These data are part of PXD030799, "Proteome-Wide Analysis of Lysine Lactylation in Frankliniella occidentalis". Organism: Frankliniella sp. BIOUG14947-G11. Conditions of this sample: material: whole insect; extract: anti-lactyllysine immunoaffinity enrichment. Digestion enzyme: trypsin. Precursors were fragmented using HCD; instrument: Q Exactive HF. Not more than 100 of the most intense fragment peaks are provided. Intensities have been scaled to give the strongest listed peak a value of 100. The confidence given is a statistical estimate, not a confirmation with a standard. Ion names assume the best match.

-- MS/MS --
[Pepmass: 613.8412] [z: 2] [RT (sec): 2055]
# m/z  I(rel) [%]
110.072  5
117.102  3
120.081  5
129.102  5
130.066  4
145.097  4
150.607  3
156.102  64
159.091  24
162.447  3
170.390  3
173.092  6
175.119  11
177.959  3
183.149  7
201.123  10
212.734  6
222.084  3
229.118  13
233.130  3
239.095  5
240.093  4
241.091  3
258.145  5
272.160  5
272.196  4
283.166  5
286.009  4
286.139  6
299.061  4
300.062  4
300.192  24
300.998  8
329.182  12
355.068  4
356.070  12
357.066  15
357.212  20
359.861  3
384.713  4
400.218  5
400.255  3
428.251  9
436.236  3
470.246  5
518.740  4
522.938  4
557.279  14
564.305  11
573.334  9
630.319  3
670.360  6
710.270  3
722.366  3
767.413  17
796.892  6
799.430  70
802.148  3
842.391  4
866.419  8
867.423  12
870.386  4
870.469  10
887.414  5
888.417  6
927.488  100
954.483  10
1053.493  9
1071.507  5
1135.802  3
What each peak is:
* 175.119 = y1
* 573.334 = y5
* 799.430 = y7
* 400.218 = y7++
* 870.469 = y8
* 927.488 = y9
* 564.305 = y10++
* 300.192 = b2
* 357.212 = b3
* 428.251 = b4
* 283.166 = b2-NH3
* 272.196 = a2
* 400.255 = a4
* 258.145 = int(K(lac)G)
* 286.139 = int(EGV)
* 329.182 = int(K(lac)GA)
Best match: VK(lac)GAPEGVLER (prob. 0.90)
Modifications: lactylation on K2
Mass error: +1.0 ppm
Bonds covered: 6 of 10
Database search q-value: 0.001
Measured neutral mass: 1225.668 Da
Specificity: one end was not made by the enzyme